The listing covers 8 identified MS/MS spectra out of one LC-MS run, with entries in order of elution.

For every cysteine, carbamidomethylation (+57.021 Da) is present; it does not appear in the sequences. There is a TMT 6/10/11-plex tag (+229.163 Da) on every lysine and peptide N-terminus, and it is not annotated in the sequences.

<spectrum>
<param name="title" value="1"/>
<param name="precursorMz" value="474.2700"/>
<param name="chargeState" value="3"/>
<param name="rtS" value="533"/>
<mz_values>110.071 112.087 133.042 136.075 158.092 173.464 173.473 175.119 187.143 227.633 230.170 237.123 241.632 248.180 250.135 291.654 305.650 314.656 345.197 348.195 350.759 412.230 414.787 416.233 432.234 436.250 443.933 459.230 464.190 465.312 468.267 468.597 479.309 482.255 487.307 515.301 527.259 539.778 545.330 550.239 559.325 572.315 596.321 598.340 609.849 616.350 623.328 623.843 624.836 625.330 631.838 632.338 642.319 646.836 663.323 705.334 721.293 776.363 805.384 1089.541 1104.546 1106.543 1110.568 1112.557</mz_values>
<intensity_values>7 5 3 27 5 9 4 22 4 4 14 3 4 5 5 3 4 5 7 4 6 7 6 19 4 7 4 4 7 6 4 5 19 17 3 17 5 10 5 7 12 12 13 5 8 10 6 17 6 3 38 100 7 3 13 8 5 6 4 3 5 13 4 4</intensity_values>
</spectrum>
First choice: LKQECER (confidence 99%)
Formula: C54[13C]8H107N15[15N]2O18S
Order not fixed by the main ion series: none
Annotation:
ion	m/z
y1 +R	175.119
y3 +CE	464.190
y5 +QE	721.293
y6 2+ +K	539.778
b2 2+ +LK	350.759
b3 2+ +Q	414.787
b4 2+ +E	479.309
b5 2+ +C	559.325
b6 2+ +E	623.843
y1-NH3	158.092
p-H2O 3+	468.267
p-NH3 3+	468.597
immonium R-NH3	112.087
immonium C(cam)	133.042
whole tag	230.170

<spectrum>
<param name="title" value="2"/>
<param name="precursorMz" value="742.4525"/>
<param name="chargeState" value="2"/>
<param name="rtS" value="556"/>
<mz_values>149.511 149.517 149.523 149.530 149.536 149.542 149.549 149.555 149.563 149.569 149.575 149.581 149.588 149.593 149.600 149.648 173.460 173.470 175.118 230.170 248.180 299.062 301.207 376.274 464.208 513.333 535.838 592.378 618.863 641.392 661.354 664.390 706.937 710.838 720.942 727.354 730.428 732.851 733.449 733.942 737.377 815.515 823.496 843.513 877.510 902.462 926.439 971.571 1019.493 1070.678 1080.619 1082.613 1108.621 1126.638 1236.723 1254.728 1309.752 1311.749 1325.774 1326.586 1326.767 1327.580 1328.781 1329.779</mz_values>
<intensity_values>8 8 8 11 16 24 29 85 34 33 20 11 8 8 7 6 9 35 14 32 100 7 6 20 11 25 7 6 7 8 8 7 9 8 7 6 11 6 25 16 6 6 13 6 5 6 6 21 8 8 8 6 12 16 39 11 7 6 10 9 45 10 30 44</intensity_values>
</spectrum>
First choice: ATQLSLQHK (confidence 98%)
Formula: C60[13C]8H116N16[15N]2O18
Order not fixed by the main ion series: T2-S5
Annotation:
ion	m/z
y1 +K	376.274
y2 +H	513.333
y3 +Q	641.392
b1 +A	301.207
b5	730.428
b6 +L	843.513
b7 +Q	971.571
b8 +H	1108.621
y5-H2O	823.496
a6	815.515
p-H2O 2+	733.449
p-NH3 2+	733.942
whole tag	230.170

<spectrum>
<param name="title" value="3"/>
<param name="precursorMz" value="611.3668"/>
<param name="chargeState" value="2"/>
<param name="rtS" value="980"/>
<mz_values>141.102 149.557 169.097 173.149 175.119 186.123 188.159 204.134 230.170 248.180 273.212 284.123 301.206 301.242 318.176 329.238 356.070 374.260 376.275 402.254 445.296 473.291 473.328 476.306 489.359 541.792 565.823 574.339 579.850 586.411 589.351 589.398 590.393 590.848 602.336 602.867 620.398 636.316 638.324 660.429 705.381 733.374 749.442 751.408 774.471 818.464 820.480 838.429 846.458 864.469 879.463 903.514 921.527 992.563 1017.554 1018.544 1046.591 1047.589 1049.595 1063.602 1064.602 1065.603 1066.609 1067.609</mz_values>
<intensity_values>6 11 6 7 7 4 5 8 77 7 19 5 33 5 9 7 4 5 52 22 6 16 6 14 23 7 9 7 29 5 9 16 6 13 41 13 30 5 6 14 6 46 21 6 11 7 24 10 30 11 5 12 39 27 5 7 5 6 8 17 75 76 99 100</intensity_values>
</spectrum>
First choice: ATAEMIK (confidence 99%)
Formula: C48[13C]8H98N10[15N]2O15S
Order not fixed by the main ion series: none
Annotation:
ion	m/z
y1 +K	376.275
y2 +I	489.359
y3 +M	620.398
y4 +E	749.442
y5 +A	820.480
y6 +T	921.527
b1 +A	301.206
b2 +T	402.254
b3 +A	473.291
b4 +E	602.336
b5 +M	733.374
b6 +I	846.458
y6-H2O	903.514
a1	273.212
a2	374.260
a3	445.296
a4	574.339
a5	705.381
a6	818.464
whole tag	230.170

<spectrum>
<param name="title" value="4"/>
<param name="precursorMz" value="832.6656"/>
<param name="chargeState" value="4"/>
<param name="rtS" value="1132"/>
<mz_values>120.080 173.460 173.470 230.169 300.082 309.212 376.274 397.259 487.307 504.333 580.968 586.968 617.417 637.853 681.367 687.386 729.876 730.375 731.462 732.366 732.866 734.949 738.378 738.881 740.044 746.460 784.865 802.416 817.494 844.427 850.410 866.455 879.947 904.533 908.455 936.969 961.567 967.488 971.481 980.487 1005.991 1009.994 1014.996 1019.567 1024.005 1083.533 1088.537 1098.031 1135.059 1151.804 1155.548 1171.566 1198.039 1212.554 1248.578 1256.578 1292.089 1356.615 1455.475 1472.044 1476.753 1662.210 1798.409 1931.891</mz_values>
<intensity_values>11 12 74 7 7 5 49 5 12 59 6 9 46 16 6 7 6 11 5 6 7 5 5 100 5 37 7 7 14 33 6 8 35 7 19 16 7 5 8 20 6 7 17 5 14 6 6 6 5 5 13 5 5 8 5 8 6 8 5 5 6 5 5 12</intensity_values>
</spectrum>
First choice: IQTDDKDSDPNAGGSSFDDSAELQK (confidence 99%)
Formula: C131[13C]12H226N33[15N]3O54
Order not fixed by the main ion series: I1-D4, K6-D7, P10-N11, F17-D19
Annotation:
ion	m/z
y1 +K	376.274
y2 +Q	504.333
y3 +L	617.417
y3 2+	309.212
y4 +E	746.460
y5 +A	817.494
y6 +S	904.533
b4	687.386
b5 +D	802.416
b7 2+ +KD	637.853
b8 2+ +S	681.367
b9 +D	1476.753
b9 2+	738.881
b11 2+ +PN	844.427
b12 2+ +A	879.947
b13 2+ +G	908.455
b14 2+ +G	936.969
b15 2+ +S	980.487
b16 2+ +S	1024.005
b19 2+ +FDD	1212.554
y2-NH3	487.307
b9-H2O 2+	729.876
b9-NH3 2+	730.375
b15-H2O 2+	971.481
b16-H2O 2+	1014.996
b17-H2O 2+	1088.537
immonium F	120.080
whole tag	230.169

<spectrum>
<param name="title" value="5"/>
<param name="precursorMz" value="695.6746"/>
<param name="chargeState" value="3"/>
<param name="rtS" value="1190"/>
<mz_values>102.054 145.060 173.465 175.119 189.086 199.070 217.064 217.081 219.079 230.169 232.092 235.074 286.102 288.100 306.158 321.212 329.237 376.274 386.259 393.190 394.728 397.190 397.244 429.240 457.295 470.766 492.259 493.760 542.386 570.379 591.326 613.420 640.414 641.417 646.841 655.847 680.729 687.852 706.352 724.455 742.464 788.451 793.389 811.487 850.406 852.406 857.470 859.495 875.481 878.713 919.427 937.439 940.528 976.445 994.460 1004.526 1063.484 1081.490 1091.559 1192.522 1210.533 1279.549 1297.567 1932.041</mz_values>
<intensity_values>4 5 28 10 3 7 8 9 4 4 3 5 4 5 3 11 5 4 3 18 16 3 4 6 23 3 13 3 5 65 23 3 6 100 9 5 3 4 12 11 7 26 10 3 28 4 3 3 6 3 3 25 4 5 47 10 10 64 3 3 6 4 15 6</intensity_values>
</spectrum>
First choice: VGALAM(ox)SESGSGSDVVSMR (confidence 99%)
Formula: C81[13C]4H146N23[15N]O32S2
Order not fixed by the main ion series: none
Annotation:
ion	m/z
y1 +R	175.119
y2 +M	306.158
y3 +S	393.190
y4 +V	492.259
y5 +V	591.326
y6 +D	706.352
y7 +S	793.389
y8 +G	850.406
y9 +S	937.439
y10 +G	994.460
y11 +S	1081.490
y12 +E	1210.533
y13 +S	1297.567
b1 +V	329.237
b2 +G	386.259
b3 +A	457.295
b4 +L	570.379
b5 +A	641.417
b6 +M(ox)	788.451
b7 +S	875.481
b8 +E	1004.526
b9 +S	1091.559
y9-H2O	919.427
y10-H2O	976.445
y11-H2O	1063.484
y12-H2O	1192.522
y13-H2O	1279.549
b6-CH4SO	724.455
b7-CH4SO	811.487
b7-H2O	857.470
b8-CH4SO	940.528
a4	542.386
a5	613.420
int(SG)	145.060
int(SE-CO)	189.086
int(SE-H2O)	199.070
int(M(ox)S-H2O)	217.064
int(SE)	217.081
int(AM(ox))	219.079
int(SGS)	232.092
int(M(ox)S)	235.074
immonium E	102.054
whole tag	230.169

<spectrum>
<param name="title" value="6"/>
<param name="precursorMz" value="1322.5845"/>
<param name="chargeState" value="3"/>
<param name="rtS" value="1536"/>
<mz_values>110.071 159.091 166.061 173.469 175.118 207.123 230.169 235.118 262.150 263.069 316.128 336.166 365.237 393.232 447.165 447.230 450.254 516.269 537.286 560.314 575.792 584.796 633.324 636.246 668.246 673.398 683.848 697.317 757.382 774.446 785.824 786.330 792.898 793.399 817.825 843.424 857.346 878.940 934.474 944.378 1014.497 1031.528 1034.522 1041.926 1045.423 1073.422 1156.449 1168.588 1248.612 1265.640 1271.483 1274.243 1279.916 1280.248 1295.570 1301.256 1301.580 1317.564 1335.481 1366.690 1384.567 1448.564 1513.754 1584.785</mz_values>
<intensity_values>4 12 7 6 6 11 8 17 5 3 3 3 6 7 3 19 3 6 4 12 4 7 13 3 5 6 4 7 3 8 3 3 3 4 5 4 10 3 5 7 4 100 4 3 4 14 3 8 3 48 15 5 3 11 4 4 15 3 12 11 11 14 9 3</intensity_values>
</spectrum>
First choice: YGSCCSEM(ox)DIWEANNM(ox)ATAFTPHPCTIIGQSR (confidence 90%)
Formula: C163[13C]4H254N45[15N]O56S5
Order not fixed by the main ion series: M8-D9, W11-M16, G29-Q30
Annotation:
ion	m/z
y1 +R	175.118
y2 +S	262.150
y4 +GQ	447.230
y5 +I	560.314
y6 +I	673.398
y7 +T	774.446
y8 +C	934.474
y9 +P	1031.528
y9 2+	516.269
y10 +H	1168.588
y10 2+	584.796
y11 +P	1265.640
y11 2+	633.324
y12 +T	1366.690
y12 2+	683.848
y13 +F	1513.754
y13 2+	757.382
y14 +A	1584.785
y14 2+	792.898
y15 2+ +T	843.424
y16 2+ +A	878.940
b1 +Y	393.232
b2 +G	450.254
b3 +S	537.286
b4 +C	697.317
b5 +C	857.346
b6 +S	944.378
b7 +E	1073.422
b9 +M(ox)D	1335.481
b10 +I	1448.564
y9-NH3	1014.497
y10-H2O 2+	575.792
y11-NH3	1248.612
b9-CH4SO	1271.483
b10-CH4SO	1384.567
a1	365.237
a7	1045.423
int(PH-CO)	207.123
int(PH)	235.118
int(M(ox)D)	263.069
int(WE)	316.128
int(TPH)	336.166
int(ANNM(ox))	447.165
immonium H	110.071
immonium W	159.091
whole tag	230.169
y14 2+ 13C	793.399

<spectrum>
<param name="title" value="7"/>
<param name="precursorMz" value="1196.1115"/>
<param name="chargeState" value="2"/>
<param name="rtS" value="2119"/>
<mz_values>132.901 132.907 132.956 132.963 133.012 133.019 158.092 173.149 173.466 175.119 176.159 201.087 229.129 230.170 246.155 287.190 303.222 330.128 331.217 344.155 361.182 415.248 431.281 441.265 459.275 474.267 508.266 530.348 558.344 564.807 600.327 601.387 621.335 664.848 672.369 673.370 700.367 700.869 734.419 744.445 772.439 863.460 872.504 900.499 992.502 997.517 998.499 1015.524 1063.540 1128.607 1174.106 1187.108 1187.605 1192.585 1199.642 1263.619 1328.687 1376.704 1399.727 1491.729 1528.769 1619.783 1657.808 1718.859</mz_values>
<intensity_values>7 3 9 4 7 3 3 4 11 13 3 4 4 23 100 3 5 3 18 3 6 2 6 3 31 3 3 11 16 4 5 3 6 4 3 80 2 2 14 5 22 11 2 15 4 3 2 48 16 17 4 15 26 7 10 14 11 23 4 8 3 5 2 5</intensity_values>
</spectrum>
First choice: TQVDVQDIAEAEELFLDAR (confidence 99%)
Formula: C101[13C]4H168N25[15N]O37
Order not fixed by the main ion series: none
Annotation:
ion	m/z
y1 +R	175.119
y2 +A	246.155
y3 +D	361.182
y4 +L	474.267
y5 +F	621.335
y6 +L	734.419
y7 +E	863.460
y8 +E	992.502
y9 +A	1063.540
y10 +E	1192.585
y11 +A	1263.619
y12 +I	1376.704
y13 +D	1491.729
y14 +Q	1619.783
y15 +V	1718.859
b1 +T	331.217
b2 +Q	459.275
b3 +V	558.344
b4 +D	673.370
b5 +V	772.439
b6 +Q	900.499
b7 +D	1015.524
b8 +I	1128.607
b9 +A	1199.642
b10 +E	1328.687
b11 +A	1399.727
b12 +E	1528.769
b13 +E	1657.808
y1-NH3	158.092
y2-NH3	229.129
y3-NH3	344.155
b2-H2O	441.265
b7-H2O	997.517
b7-NH3	998.499
a1	303.222
a2	431.281
a3	530.348
a5	744.445
a6	872.504
p-H2O 2+	1187.108
p-NH3 2+	1187.605
int(AE)	201.087
int(EAE)	330.128
whole tag	230.170

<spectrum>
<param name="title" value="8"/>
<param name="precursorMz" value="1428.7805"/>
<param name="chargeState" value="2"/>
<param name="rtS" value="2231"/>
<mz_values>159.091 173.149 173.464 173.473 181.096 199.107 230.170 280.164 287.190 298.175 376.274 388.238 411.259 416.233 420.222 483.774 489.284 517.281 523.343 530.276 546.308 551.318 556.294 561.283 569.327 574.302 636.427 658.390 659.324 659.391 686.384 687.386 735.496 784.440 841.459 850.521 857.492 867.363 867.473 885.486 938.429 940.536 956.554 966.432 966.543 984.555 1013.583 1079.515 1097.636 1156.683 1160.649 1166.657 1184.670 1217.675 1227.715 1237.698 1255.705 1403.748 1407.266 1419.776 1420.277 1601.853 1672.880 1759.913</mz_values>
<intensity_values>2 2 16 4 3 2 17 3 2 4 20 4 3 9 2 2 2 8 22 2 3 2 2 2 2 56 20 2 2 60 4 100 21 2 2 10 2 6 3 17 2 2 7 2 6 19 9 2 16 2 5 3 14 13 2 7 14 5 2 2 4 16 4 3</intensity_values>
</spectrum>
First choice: GETGIPTVLSAPTWGFYDVLFK (confidence 99%)
Formula: C131[13C]8H208N26[15N]2O36
Order not fixed by the main ion series: P12-T13
Annotation:
ion	m/z
y1 +K	376.274
y2 +F	523.343
y3 +L	636.427
y4 +V	735.496
y5 +D	850.521
y6 +Y	1013.583
y7 +F	1160.649
y8 +G	1217.675
y9 +W	1403.748
y11 +PT	1601.853
y12 +A	1672.880
y13 +S	1759.913
b1 +G	287.190
b2 +E	416.233
b3 +T	517.281
b4 +G	574.302
b5 +I	687.386
b6 +P	784.440
b7 +T	885.486
b8 +V	984.555
b9 +L	1097.636
b10 +S	1184.670
b11 +A	1255.705
b4-H2O	556.294
b7-H2O	867.473
b8-H2O	966.543
b10-H2O	1166.657
b11-H2O	1237.698
a2	388.238
a3	489.284
a4	546.308
a5	659.391
a7	857.492
a8	956.554
a11	1227.715
p-H2O 2+	1419.776
p-NH3 2+	1420.277
int(PT-H2O)	181.096
int(PT)	199.107
int(PTV-H2O)	280.164
int(PTV)	298.175
int(IPTV)	411.259
int(PTVLSA)	569.327
immonium W	159.091
whole tag	230.170

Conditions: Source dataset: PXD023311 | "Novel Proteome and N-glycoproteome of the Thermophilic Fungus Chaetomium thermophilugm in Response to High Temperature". Sample: Thermochaetoides thermophila. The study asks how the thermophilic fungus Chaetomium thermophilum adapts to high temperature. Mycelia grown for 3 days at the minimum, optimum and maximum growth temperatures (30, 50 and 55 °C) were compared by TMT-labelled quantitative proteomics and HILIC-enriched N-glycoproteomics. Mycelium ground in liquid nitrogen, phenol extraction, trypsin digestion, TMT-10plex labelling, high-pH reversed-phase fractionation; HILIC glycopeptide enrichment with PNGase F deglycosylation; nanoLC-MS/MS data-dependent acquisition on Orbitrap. Sample conditions: strain: CGMCC 3.17990; material: mycelium; medium: CCM medium; time: 3 days growth; temperature: 30, 50 and 55 °C mixed in one TMT set; fraction: 2. Proteins were proteolysed with trypsin. The instrument in this experiment was Q Exactive Plus; ions were fragmented by HCD.